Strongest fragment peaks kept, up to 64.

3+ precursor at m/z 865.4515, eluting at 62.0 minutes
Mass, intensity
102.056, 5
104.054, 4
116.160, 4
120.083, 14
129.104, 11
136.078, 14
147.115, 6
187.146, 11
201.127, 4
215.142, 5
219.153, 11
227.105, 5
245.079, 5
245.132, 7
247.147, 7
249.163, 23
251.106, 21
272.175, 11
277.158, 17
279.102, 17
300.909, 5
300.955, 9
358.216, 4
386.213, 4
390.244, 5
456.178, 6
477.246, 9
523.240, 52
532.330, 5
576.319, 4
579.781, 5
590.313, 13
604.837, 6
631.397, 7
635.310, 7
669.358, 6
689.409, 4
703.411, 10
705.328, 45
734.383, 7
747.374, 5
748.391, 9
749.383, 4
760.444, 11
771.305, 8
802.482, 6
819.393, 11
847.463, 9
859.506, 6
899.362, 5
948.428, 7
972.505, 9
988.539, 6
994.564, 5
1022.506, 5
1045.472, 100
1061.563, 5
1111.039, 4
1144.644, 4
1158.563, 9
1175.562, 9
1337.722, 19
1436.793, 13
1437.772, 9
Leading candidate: YILEAIKYVDEVIPENDWEQK [firm]
Elemental formula: C120H180N26O38 | Calculated mass: 2593.2952 Da | Precursor mass error: +14.4 ppm | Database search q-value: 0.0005 | Source protein: Glycerol-3-phosphate cytidylyltransferase (tagD, A0A1D2L505) | Organism: Brochothrix thermosphacta | Residues whose order the peaks leave open: Y1-I2, E4-I6, K7-Y8, V9-D10, E15-N16, D17-Q20
Labelled peaks:
ion	m/z
imm. E	102.056
y1-H2O	129.104
imm. Y	136.078
y1	147.115
int PE	227.105
int DE	245.079
a2	249.163
b2	277.158
y3-H2O	386.213
b3	390.244
int PEND	456.178
y8++	523.240
y9++	579.781
b10++	604.837
b11++	669.358
b6	703.411
y5	705.328
int PENDWE	771.305
y7	948.428
b8	994.564
y8	1045.472
y9	1158.563
b11	1337.722
b12	1436.793

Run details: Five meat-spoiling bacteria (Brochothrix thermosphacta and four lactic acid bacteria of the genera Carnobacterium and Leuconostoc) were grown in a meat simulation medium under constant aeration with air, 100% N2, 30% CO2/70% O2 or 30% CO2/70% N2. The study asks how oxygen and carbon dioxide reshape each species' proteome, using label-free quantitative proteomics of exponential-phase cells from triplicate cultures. Digestion protease: trypsin. For these measurements the instrument was Q Exactive HF-X and fragmentation was done by HCD.